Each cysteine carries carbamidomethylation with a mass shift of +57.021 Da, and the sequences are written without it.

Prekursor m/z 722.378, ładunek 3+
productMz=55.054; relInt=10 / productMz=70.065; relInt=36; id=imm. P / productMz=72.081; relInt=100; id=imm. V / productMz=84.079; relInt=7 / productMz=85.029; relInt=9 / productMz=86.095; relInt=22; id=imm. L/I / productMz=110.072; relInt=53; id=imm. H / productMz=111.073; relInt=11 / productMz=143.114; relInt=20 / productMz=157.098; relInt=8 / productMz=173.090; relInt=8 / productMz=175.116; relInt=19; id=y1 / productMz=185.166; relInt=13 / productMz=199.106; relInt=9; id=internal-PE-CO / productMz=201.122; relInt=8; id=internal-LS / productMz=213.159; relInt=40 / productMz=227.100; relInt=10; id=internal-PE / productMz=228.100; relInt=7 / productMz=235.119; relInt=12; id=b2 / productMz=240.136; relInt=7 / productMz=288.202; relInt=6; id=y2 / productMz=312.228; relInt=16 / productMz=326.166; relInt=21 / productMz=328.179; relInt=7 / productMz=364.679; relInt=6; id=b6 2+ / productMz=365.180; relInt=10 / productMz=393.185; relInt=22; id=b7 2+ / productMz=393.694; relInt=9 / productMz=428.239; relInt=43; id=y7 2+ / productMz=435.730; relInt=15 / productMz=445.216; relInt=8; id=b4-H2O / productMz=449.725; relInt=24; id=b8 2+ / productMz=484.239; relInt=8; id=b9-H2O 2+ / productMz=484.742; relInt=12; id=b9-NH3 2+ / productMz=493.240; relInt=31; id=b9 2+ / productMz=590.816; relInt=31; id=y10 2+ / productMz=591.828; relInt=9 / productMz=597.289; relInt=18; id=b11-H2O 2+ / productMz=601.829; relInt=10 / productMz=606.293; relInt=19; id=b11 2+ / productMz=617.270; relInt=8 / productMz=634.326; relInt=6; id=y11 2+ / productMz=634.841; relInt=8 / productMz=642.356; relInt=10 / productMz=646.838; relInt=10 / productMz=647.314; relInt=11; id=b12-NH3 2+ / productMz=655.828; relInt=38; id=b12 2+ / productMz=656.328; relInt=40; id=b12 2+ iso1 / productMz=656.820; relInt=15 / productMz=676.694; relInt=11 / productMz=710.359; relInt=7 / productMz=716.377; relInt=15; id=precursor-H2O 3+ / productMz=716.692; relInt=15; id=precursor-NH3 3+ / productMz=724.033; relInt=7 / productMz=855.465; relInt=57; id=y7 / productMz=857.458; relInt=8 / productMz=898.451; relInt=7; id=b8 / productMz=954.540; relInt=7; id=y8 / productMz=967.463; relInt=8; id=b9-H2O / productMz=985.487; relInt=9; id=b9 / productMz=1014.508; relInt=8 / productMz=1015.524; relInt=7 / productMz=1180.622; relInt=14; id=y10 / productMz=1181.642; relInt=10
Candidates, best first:
1) HPIN[Deamidated]HQGLSPEVPNENLLR - 0.75
2) HPINHQ[Deamidated]GLSPEVPNENLLR - 0.20
Measured neutral mass: 2164.112 Da

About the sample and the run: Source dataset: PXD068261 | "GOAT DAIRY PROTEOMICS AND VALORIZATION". Sample origin: Capra hircus. Sample conditions: strain: Murciano-Granadina; material: mature milk whey; time: full lactation; method: reversed-phase LC-MS/MS, positive mode, Q-TOF. Digestion: trypsin.